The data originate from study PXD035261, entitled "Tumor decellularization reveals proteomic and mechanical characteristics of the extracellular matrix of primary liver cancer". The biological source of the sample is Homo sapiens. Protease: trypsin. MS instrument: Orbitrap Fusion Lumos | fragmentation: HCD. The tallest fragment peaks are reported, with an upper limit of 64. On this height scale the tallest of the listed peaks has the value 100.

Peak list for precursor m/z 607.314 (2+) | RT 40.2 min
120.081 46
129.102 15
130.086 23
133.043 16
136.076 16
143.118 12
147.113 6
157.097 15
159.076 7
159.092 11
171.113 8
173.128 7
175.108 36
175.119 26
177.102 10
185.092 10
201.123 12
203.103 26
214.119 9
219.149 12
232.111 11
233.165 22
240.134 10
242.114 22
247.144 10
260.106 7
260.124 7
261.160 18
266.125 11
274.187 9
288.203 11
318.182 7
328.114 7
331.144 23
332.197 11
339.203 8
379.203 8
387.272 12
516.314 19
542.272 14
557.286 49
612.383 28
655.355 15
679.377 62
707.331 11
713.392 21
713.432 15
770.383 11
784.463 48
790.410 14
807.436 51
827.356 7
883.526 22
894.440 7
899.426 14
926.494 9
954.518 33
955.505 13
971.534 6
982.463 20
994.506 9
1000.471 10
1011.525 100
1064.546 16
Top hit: TTGFQYELVR (confident, 99%)
Mods: none
Molecular formula: C55H84N14O17
Calculated mass: 1212.6139 Da
Explained intensity: 41%
Cleavages seen: 8 of 9
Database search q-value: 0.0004
Protein match: Meteorin-like protein (METRNL, Q641Q3)
Protein's organism: Homo sapiens
Observed mass: 1212.613 Da
Order not fixed by the main ion series: none
Assigned peaks: 1011.525: y8; 679.377: y5; 807.436: y6; 120.081: Imm-F; 175.108: a2; 175.119: y1; 203.103: b2; 242.114: b3-H2O; 516.314: y4; 136.076: Imm-Y; 790.410: y6-NH3; 387.272: y3; 185.092: b2-H2O; 274.187: y2; 994.506: y8-NH3; 260.124: b3; 827.356: b7; 159.076: int. TG
Another precursor seems to contribute: GLC[Carbamidomethyl]VATPVQLR (2+, m/z 607.34): 171.113: b2; 288.203: y2; 331.144: b3; 612.383: y5; 713.432: y6; 784.463: y7